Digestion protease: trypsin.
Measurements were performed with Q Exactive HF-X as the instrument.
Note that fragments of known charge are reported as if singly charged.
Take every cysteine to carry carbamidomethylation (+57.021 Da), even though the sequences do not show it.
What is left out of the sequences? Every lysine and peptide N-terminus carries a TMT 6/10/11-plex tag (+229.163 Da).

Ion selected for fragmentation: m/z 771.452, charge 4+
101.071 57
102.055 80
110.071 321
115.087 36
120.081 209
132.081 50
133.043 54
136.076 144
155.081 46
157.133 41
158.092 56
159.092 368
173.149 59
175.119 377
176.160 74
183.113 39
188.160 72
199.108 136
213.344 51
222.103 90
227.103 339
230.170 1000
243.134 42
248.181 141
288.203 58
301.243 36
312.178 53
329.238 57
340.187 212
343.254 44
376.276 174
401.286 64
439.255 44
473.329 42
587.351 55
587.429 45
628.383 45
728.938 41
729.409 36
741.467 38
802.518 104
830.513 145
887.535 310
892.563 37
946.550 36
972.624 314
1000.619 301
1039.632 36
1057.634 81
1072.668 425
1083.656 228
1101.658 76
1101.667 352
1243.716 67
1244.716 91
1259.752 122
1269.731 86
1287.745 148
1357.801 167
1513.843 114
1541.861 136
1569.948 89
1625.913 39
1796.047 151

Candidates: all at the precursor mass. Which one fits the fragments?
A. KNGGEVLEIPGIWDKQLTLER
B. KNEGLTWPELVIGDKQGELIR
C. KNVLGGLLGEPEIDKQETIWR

Choice B (KNEGLTWPELVIGDKQGELIR). Matching b and y ions: 2 for A, 17 for B and 2 for C.

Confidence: 0.99
Fragment annotation: imm(Q) at 101.071; imm(E) at 102.055; y1-NH3 at 158.092; imm(W) at 159.092; y1 at 175.119; internal-PE-CO at 199.108; internal-PE at 227.103; intact tag at 230.170; internal-EL at 243.134; y2 at 288.203; internal-PEL at 340.187; y3 at 401.286; internal-PELV at 439.255; y5 at 587.351; b1 at 587.429; y11²⁺ at 728.938; a3 at 802.518; b3 at 830.513; b4 at 887.535; a5 at 972.624; b5 at 1000.619; y7 at 1072.668; b6-H2O at 1083.656; b6 at 1101.667; y9 at 1244.716; a7 at 1259.752; b7-H2O at 1269.731; b7 at 1287.745; y10 at 1357.801; b9 at 1513.843; y12 at 1569.948; y14 at 1796.047